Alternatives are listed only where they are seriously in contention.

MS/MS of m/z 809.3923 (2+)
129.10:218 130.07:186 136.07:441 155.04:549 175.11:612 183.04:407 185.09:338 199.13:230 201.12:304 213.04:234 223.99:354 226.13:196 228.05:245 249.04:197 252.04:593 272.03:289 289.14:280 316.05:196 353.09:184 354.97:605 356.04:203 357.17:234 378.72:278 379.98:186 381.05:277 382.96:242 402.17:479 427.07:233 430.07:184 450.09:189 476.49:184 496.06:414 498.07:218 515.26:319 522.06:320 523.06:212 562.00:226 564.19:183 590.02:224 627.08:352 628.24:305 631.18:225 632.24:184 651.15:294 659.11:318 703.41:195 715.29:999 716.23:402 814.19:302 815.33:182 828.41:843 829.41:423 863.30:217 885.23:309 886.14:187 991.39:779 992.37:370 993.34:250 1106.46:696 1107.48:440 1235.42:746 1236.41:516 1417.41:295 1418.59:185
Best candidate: (+42.01)-LVKEDAGS(+79.97)VFQFR (prob. 0.40); DPSGPGNPSAESPLHR (prob. 0.15); LVK(+42.01)EDAGS(+79.97)VFQFR (prob. 0.15)
Matched peaks (best match):
  175.11 y1
  450.09 y3
  496.06 y8^2
  863.30 y6
  991.39 y8
  992.37 y8 iso1
  1106.46 y9
  1107.48 y9 iso1
  1235.42 y10
  1236.41 y10 iso1

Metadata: The sample was sourced from Mus musculus. Note that the instrument was Orbitrap Fusion Lumos. Fragments were measured at unit resolution, so match them within 0.5 m/z.